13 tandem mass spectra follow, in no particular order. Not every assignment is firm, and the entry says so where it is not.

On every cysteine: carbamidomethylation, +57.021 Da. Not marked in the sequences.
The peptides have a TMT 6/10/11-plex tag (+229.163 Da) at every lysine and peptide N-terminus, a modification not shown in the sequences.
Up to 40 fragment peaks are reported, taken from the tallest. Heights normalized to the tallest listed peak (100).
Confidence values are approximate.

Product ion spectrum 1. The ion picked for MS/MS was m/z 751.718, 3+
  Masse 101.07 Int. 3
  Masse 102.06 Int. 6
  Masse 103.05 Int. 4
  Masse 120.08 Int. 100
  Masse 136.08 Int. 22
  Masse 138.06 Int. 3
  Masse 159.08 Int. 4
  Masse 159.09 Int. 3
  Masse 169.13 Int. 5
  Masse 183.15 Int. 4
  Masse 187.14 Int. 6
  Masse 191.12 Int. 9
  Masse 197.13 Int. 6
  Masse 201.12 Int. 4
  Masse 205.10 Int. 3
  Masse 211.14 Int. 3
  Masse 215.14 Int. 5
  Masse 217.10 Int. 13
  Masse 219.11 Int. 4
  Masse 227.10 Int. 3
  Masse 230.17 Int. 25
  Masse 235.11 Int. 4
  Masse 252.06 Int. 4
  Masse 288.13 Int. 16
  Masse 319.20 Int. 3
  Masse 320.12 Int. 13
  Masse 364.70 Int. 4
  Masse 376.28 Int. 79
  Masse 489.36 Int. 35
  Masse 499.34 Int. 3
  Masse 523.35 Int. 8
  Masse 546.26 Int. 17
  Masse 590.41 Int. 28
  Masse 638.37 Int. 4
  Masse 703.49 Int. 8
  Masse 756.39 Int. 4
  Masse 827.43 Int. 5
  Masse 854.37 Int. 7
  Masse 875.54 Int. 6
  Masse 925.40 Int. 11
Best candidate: no peptide assigned

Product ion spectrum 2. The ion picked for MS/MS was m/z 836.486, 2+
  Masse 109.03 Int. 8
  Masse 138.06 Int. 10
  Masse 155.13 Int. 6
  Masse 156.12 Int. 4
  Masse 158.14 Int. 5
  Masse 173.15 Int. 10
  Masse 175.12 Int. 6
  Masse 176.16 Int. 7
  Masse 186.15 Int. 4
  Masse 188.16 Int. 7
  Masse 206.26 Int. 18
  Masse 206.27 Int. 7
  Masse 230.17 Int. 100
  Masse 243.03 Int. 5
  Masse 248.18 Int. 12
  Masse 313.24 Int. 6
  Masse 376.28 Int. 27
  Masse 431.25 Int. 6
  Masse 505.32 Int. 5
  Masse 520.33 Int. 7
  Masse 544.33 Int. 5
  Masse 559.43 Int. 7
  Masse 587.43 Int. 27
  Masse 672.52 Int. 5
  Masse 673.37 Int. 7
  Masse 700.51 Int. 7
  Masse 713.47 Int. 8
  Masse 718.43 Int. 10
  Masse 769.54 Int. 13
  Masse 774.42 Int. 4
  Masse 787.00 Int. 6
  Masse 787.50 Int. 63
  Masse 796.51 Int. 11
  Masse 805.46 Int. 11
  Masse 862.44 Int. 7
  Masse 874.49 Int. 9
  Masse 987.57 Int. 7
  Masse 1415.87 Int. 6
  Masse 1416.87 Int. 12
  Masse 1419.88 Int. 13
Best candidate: KIS[Phospho]SPTGSK
Assignment confidence: 95%
Interpreted peaks:
230.17 tag ion
787.50 precursor-H3PO4^2
376.28 y1
587.43 b1
769.54 b3-H3PO4
805.46 y6
718.43 y5
874.49 y7-H3PO4
700.51 b2
520.33 y3
987.57 y8-H3PO4
559.43 a1
672.52 a2

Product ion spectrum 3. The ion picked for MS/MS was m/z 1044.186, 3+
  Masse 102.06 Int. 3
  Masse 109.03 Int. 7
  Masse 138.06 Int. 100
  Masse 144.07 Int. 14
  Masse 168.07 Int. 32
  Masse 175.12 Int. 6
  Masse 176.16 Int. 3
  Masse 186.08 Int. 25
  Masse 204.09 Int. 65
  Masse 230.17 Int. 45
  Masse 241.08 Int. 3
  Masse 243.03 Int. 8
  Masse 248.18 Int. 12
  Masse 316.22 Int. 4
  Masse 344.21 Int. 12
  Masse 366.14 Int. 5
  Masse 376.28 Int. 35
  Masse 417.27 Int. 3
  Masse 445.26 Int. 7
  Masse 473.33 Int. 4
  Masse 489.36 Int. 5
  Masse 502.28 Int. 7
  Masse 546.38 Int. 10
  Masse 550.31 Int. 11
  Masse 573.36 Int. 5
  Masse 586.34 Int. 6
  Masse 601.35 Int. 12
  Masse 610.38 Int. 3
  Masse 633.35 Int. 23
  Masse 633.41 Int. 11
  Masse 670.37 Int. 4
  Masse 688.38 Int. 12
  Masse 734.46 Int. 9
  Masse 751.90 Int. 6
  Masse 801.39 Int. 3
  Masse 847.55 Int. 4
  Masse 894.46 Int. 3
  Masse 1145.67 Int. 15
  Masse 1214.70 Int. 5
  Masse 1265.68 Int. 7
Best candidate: no reliable match

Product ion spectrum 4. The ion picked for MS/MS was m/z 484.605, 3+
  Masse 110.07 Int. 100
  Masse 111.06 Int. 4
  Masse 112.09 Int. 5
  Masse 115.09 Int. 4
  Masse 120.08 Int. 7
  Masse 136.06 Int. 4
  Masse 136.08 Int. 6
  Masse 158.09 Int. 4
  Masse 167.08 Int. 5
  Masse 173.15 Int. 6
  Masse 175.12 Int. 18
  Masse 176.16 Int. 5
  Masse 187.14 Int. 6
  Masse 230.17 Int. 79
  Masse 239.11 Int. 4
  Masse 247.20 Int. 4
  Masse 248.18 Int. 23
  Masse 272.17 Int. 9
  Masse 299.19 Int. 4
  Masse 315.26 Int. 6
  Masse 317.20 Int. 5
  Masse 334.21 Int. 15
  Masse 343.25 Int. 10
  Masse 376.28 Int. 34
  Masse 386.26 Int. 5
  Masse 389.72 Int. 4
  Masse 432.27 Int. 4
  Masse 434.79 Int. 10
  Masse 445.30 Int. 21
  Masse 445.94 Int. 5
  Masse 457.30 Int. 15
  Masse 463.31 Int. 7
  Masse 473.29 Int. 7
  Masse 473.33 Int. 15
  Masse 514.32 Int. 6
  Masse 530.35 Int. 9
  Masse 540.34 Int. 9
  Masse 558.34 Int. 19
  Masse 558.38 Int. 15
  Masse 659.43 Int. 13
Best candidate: INTHTLS[Phospho]K
Assignment confidence: 70%
Also possible: INTHT[Phospho]LSK (prob. 25%)
The site of the modification is ambiguous.
Interpreted peaks, taking the likeliest candidate:
110.07 imm. H
230.17 tag ion
376.28 y1
445.30 y2-H3PO4
558.34 b3
457.30 b2
558.38 y3-H3PO4
659.43 y4-H3PO4
343.25 b1
530.35 a3
540.34 b3-H2O
315.26 a1
239.11 int. TH
389.72 b5-H2O^2

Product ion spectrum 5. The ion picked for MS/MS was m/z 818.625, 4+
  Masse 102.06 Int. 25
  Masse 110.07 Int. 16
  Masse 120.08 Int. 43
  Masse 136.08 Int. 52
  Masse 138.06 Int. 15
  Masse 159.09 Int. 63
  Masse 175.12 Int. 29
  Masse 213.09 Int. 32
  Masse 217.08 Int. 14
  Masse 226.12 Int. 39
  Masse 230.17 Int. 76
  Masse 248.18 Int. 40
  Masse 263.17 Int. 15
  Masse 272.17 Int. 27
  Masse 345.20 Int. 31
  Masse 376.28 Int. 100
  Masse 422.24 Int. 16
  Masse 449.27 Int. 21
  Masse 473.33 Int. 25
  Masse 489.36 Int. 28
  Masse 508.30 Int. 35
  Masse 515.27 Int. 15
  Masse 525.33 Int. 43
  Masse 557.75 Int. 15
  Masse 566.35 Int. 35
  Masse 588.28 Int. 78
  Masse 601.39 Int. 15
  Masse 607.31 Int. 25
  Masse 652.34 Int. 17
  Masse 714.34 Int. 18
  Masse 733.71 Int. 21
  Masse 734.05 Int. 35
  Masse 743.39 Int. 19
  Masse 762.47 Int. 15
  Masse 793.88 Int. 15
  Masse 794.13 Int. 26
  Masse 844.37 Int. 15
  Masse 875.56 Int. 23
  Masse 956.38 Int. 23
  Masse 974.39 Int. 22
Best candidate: unknown

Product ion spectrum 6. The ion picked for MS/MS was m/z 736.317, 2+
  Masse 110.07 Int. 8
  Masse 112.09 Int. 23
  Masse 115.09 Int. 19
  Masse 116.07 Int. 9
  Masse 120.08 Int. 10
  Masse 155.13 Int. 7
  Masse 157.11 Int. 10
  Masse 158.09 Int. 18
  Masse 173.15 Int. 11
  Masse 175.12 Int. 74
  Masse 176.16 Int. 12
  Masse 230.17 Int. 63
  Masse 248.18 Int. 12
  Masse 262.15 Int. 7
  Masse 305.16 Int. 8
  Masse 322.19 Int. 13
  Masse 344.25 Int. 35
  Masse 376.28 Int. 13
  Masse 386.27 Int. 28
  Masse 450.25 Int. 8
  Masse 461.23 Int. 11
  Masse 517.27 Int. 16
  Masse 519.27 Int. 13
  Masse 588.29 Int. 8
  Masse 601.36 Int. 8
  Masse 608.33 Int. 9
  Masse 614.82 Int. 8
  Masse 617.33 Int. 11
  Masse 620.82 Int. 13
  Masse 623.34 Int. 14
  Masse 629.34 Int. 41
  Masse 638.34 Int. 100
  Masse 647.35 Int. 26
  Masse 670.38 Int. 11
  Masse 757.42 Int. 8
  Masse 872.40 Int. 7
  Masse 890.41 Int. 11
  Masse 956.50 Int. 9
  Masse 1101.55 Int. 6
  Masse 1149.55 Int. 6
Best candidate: RSQSS[Phospho]S[Phospho]QFR
Assignment confidence: 70%
Also possible: RSQS[Phospho]SS[Phospho]QFR (prob. 20%); RS[Phospho]QSSS[Phospho]QFR (prob. 5%)
The site of the modification is ambiguous.
Interpreted peaks, taking the likeliest candidate:
175.12 y1
230.17 tag ion
386.27 b1
112.09 imm. R-NH3
158.09 y1-NH3
519.27 y4-H3PO4
322.19 y2
670.38 b4-H2O
157.11 y1-H2O
120.08 imm. F
450.25 y3
601.36 b3
757.42 b5-H3PO4
305.16 y2-NH3

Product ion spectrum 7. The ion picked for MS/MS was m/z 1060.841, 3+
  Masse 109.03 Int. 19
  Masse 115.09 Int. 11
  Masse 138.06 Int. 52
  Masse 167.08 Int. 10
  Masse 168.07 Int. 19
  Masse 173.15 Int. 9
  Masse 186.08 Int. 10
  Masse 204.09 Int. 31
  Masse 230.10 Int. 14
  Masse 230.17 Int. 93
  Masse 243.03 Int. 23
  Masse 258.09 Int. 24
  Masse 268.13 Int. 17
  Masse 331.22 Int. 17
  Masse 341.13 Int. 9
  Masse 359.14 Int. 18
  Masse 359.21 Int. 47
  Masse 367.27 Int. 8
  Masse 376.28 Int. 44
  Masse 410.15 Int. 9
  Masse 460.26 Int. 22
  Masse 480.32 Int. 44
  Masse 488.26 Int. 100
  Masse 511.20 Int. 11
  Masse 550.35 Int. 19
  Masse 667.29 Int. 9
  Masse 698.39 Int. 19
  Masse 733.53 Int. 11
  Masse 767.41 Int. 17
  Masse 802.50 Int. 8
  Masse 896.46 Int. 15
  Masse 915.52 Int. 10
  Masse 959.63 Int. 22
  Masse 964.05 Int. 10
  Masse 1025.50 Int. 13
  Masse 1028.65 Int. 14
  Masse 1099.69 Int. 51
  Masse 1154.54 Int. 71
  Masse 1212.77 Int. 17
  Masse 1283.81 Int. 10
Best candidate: not identified

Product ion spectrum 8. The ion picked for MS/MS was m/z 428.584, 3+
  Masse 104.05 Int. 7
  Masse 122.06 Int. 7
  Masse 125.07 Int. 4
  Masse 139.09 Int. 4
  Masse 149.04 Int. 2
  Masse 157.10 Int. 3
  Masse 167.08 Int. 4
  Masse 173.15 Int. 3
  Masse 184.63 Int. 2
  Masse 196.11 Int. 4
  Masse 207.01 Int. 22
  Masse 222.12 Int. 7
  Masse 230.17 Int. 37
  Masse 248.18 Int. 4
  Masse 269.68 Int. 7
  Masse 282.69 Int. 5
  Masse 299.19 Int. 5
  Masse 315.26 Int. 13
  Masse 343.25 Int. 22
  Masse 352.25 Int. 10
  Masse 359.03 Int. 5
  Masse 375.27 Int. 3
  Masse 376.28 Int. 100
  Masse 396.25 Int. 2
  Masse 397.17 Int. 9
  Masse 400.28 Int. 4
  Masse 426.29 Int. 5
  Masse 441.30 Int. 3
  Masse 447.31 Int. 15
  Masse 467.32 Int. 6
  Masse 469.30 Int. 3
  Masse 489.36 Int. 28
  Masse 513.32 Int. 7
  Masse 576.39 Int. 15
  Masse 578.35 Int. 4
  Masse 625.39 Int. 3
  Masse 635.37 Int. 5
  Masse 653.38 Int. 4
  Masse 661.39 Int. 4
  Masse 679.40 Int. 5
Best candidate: ITS[Phospho]PSLK
Assignment confidence: 60%
Also possible: IT[Phospho]SPSLK (prob. 25%); LT[Phospho]SPSLK (prob. 15%)
Interpreted peaks, taking the likeliest candidate:
376.28 y1
230.17 tag ion
489.36 y2
343.25 b1
576.39 y3
315.26 a1
513.32 b3-H3PO4
426.29 b2-H2O

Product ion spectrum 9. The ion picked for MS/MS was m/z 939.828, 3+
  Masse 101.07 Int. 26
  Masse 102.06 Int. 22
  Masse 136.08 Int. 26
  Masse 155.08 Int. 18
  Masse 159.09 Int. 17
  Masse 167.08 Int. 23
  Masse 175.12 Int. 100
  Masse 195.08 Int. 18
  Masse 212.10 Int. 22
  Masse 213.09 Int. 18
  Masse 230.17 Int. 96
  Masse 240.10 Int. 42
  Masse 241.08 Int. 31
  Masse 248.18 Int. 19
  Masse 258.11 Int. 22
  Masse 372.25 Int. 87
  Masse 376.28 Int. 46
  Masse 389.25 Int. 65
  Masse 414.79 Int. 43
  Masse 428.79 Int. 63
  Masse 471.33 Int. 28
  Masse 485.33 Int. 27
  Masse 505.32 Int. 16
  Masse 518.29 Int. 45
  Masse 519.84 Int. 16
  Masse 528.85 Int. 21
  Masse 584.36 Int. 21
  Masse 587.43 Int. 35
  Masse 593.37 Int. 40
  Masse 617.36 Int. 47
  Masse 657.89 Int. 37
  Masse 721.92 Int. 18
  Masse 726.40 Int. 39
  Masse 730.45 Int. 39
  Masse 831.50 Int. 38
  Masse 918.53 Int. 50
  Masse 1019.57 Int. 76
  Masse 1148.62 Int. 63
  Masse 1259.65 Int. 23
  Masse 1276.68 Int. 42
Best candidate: no reliable match

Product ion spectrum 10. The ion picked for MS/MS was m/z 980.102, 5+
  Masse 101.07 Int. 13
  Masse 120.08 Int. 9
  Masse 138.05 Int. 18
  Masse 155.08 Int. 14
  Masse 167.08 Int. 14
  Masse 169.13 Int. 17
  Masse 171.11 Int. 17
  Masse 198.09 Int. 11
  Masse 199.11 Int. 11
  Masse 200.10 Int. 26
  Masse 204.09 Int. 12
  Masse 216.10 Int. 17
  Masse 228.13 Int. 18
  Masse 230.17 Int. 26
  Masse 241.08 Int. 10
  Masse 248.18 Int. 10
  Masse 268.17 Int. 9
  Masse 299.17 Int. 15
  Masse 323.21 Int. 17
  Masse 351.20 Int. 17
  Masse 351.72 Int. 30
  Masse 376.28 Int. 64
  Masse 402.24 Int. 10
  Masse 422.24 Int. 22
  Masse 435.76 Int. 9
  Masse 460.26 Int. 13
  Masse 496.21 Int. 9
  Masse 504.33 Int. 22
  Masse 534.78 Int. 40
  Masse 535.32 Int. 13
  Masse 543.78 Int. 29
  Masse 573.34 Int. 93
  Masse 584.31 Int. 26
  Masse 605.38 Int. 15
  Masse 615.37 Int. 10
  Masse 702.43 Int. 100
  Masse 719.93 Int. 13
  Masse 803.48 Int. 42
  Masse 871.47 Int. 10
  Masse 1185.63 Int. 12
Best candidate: not identified

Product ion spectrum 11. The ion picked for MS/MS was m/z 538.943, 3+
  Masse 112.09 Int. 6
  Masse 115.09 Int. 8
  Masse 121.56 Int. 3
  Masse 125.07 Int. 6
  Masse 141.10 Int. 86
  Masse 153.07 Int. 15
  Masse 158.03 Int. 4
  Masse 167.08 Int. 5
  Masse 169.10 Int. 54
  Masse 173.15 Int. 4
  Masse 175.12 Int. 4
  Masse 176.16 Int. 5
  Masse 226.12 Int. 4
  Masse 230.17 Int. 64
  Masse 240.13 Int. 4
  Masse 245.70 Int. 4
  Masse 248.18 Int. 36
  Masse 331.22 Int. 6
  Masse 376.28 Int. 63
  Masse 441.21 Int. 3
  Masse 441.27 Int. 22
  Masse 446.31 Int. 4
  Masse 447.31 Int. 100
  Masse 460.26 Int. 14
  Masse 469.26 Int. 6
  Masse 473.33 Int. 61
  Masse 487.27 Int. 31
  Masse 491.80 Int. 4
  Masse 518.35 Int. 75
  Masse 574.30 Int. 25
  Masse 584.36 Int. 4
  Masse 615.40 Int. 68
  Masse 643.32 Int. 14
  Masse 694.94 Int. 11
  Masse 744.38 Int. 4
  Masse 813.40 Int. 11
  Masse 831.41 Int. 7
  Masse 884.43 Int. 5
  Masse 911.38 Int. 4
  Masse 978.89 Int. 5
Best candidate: TENS[Phospho]TSAPAAK
Assignment confidence: 85%
Also possible: TENST[Phospho]SAPAAK (prob. 10%)
The site of the modification is ambiguous.
Interpreted peaks, taking the likeliest candidate:
447.31 y2
141.10 int. AP-CO
518.35 y3
615.40 y4
230.17 tag ion
376.28 y1
169.10 int. AP
574.30 b3
643.32 b4-H3PO4
460.26 b2
831.41 b6-H3PO4
331.22 b1
240.13 int. APA
744.38 b5-H3PO4
911.38 b6-H2O

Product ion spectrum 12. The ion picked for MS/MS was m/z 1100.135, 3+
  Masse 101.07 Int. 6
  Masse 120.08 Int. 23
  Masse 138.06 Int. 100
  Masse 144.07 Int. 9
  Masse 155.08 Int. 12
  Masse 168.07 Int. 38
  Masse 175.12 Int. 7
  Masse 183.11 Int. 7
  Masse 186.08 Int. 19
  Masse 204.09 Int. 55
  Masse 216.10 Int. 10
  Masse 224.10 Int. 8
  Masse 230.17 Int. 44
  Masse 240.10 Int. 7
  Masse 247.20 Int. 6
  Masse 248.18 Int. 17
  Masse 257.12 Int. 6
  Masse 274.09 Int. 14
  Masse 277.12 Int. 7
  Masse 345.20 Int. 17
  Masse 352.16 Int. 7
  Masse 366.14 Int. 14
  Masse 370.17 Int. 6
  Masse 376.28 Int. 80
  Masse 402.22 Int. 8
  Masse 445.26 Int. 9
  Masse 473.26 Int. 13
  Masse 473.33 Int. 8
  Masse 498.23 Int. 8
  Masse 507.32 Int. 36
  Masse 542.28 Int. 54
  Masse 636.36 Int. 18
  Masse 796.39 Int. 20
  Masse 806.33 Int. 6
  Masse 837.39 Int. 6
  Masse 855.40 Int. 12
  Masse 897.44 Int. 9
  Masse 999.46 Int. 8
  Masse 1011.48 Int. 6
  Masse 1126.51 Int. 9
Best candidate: unknown

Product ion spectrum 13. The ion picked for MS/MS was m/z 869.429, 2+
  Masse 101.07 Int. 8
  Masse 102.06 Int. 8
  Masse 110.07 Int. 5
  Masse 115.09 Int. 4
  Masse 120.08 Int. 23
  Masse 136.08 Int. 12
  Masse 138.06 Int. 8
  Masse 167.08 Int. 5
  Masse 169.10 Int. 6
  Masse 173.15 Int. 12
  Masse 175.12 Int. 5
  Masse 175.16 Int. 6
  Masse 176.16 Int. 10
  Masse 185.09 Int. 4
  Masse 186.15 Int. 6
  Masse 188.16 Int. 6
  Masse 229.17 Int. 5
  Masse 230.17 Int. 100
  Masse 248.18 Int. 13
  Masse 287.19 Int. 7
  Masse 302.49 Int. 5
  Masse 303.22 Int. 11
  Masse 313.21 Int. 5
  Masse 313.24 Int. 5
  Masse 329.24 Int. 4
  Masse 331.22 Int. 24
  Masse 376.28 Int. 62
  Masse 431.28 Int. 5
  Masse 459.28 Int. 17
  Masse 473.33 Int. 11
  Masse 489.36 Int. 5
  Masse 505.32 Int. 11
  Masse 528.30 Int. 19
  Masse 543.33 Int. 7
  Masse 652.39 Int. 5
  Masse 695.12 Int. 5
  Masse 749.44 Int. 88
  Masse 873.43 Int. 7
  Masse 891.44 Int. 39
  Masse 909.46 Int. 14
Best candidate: TQS[Phospho]TFDPFEK
Assignment confidence: 90%
Also possible: TQST[Phospho]FDPFEK (prob. 5%)
The site of the modification is ambiguous.
Interpreted peaks, taking the likeliest candidate:
230.17 tag ion
749.44 y4
376.28 y1
891.44 b6-H3PO4
331.22 b1
120.08 imm. F
528.30 b3-H3PO4
459.28 b2
505.32 y2
303.22 a1
101.07 imm. Q
102.06 imm. E
652.39 y3
431.28 a2

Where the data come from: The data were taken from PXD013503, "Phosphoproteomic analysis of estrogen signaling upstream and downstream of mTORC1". Species of origin: Homo sapiens. The study examines how estrogen signaling in breast cancer cells acts upstream and downstream of mTORC1 by comparing phosphoproteomes of cells treated with estrogen alone or with estrogen plus the mTOR inhibitor rapamycin. The samples were TMT-labelled and pooled, and each run holds all conditions mixed. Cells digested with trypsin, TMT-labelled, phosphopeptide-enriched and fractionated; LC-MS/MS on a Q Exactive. Instrument: Q Exactive.